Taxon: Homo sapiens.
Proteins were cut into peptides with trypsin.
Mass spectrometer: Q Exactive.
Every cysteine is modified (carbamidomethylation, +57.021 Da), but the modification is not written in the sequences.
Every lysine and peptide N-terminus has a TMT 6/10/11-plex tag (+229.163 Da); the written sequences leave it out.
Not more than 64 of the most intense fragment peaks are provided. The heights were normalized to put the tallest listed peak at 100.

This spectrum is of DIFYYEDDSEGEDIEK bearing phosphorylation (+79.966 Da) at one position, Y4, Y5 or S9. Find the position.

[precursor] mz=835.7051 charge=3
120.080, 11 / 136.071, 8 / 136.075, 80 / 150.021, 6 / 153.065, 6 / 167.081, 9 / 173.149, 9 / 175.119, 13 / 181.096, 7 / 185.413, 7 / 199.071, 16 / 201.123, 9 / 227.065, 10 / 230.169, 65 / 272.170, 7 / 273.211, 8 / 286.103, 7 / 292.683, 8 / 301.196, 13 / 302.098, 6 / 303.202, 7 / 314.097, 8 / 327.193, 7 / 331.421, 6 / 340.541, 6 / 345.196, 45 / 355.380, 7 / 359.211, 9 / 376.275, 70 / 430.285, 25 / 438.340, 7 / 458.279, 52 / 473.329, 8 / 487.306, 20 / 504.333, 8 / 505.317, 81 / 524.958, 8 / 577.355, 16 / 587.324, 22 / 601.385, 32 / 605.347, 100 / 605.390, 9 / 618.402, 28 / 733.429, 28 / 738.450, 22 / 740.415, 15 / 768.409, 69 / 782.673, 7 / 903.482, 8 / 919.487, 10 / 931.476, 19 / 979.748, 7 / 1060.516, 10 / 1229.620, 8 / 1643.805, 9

Localized to S9: DIFYYEDDS(ph)EGEDIEK. A modification at S9 accounts for b5+ at 931.476 and b6+ at 1060.516, whereas one at Y5 does not. S9 fits b4+ at 768.409, b5+ at 931.476 and b6+ at 1060.516; the alternative, Y4, fails to.

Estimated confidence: 99%
Fragment matches:
  120.080 Imm-F
  136.075 Imm-Y
  230.169 cleaved tag
  302.098 internal-GED
  345.196 b1+
  376.275 y1+
  430.285 a2+
  458.279 b2+
  487.306 y2-H2O+
  505.317 y2+
  577.355 a3+
  605.347 b3+
  618.402 y3+
  733.429 y4+
  740.415 a4+
  768.409 b4+
  903.482 a5+
  919.487 y6+
  931.476 b5+
  1060.516 b6+